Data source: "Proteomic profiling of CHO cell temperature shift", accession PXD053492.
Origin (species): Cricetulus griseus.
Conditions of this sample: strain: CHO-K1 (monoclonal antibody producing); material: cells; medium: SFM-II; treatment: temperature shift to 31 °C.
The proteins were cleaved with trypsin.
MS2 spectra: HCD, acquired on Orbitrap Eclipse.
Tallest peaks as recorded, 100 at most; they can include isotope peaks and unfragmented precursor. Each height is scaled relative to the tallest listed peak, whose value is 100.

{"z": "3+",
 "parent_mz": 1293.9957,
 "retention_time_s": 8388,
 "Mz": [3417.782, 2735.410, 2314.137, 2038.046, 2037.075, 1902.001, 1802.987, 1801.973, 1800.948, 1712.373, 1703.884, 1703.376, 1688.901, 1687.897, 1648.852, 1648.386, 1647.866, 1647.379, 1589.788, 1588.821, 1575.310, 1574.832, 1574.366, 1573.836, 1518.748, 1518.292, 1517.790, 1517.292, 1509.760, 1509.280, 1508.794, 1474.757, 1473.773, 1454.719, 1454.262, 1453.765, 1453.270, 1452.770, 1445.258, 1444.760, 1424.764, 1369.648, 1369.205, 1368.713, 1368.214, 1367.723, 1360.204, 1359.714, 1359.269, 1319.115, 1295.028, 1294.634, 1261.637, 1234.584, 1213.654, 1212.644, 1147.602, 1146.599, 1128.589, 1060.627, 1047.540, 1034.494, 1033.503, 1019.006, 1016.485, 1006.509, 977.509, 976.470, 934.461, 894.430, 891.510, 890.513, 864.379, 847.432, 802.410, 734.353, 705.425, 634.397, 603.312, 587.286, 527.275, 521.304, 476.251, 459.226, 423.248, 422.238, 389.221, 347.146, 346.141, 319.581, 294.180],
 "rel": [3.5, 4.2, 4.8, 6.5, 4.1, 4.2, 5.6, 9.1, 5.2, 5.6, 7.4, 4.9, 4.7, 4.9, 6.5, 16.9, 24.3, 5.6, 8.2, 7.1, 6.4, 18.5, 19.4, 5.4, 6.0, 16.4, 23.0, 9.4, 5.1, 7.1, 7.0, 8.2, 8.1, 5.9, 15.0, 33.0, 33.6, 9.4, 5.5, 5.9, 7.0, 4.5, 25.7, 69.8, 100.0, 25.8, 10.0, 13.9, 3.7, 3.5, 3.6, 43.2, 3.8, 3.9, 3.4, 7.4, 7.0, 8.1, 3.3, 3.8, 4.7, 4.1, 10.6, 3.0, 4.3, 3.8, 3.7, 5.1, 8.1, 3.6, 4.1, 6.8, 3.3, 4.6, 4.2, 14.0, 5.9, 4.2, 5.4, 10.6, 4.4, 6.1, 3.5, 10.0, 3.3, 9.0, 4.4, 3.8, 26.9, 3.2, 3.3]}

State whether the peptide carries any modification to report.
No, there is none to report.

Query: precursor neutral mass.
The calculation (m/z − 1.00728) × 3 returns 3878.965 Da.

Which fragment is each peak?
294.18 [y2], 346.14 [b3], 347.15 [b3 iso1], 389.22 [internal-LQF], 422.24 [y3], 459.23 [b4], 521.30 [y4], 587.29 [b5], 634.40 [y5], 705.43 [y6], 734.35 [b6], 847.43 [b7], 890.51 [y8], 891.51 [y8 iso1], 976.47 [b8], 1016.49 [b9-17], 1033.50 [b9], 1060.63 [y10], 1128.59 [b10-18], 1146.60 [b10], 1147.60 [b10 iso1], 1359.71 [y13], 1367.72 [y26^2], 1452.77 [y28^2], 1473.77 [y14], 1508.79 [y29-17^2], 1517.29 [y29^2], 1517.79 [y29^2 iso1], 1518.29 [y29^2 iso2], 1573.84 [y30^2], 1588.82 [y15], 1647.38 [y31^2], 1687.90 [y16], 1688.90 [y16 iso1], 1800.95 [y17], 2037.08 [y19]

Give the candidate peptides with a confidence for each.
MDVLQFLEGIPVDESAVHVLVDNNGQGLGQALVQFK, probability 99%

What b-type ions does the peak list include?
b3, b4, b5, b6, b7, b8, b9 and b10.

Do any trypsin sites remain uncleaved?
There are none.

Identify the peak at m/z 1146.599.
The peak at m/z 1146.599 is the ion b10, which here means the first 10 residues (MDVLQFLEGI), charge 1+.

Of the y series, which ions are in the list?
y2, y3, y4, y5, y6, y8, y10, y13, y14, y15, y16, y17, y19, y26, y28, y29, y30 and y31.